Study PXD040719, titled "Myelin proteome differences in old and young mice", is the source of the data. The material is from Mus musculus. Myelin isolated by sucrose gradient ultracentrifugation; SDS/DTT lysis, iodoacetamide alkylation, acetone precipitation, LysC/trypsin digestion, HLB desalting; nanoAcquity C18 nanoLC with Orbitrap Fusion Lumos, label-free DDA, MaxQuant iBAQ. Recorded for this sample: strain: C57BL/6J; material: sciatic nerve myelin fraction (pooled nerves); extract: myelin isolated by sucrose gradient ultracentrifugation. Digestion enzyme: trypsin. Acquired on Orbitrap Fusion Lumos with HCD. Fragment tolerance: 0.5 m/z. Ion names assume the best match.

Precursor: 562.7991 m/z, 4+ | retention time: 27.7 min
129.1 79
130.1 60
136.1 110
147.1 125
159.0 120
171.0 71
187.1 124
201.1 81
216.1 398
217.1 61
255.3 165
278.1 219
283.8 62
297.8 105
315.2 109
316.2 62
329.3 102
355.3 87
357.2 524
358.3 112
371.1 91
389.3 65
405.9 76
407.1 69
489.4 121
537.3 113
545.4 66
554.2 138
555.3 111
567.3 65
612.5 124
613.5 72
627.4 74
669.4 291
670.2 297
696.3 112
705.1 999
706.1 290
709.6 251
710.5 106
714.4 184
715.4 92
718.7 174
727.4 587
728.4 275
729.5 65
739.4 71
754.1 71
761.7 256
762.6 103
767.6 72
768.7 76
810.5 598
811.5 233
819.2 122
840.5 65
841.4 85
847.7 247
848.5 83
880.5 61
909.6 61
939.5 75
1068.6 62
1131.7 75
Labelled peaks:
y1+	147.1
y2+	278.1
y5+	627.4
y6+	714.4
y10+	1068.6
y12++	669.4
y13++	705.1
y14++	761.7
y15++	819.2
y16++	847.7
b3+	357.2
b7+	727.4
b8+	840.5
b14++	718.7
y3-H2O+	389.3
b5-H2O+	537.3
b14-H2O++	709.6
a3+	329.3
imm. Y	136.1
b3+ isotope	358.3
y6+ isotope	715.4
b7+ isotope	728.4
Top candidate: RTVPTGDLALRPGTVSGYEMK 99%
Modifications: none; Elemental formula: C97H162N28O31S; Precursor mass error: -0.4 ppm; Matched intensity: 50%; Neutral mass: 2247.167 Da; Order taken from the database: R1-V3, P4-T5, L10-R11, P12-T14, G17-E19